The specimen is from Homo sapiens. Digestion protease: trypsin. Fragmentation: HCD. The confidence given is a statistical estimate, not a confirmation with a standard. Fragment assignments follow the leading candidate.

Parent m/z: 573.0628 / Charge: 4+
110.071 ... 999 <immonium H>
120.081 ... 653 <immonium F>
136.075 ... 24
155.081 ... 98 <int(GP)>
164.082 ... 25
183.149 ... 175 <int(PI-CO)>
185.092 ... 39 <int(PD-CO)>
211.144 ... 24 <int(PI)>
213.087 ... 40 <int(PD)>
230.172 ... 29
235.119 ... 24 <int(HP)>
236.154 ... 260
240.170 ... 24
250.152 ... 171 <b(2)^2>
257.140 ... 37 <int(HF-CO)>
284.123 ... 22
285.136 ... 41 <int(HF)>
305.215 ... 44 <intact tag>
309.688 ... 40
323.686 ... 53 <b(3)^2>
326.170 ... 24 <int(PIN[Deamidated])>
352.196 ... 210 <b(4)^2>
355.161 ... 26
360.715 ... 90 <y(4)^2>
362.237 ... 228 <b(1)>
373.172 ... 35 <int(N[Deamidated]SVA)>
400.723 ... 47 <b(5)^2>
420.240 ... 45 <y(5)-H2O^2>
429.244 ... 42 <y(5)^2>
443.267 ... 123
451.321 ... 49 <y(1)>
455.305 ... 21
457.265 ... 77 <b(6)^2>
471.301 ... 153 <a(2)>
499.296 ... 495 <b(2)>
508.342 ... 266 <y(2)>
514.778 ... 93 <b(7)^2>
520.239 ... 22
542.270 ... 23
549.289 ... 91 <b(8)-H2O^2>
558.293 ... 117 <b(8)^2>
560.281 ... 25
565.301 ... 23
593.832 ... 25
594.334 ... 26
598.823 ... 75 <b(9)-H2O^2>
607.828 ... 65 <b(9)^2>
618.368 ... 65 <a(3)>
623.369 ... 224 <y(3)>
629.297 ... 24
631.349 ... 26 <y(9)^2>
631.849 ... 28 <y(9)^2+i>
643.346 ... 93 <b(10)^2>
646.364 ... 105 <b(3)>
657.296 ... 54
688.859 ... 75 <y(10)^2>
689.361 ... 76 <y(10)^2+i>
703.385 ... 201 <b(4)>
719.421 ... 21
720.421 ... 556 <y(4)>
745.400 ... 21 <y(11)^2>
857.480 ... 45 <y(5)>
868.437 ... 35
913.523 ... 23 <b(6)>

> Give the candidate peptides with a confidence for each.
  [TMTpro]-GHFGPIN[Deamidated]SVAFHPDGK[TMTpro] - 0.99

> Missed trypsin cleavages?
No missed sites.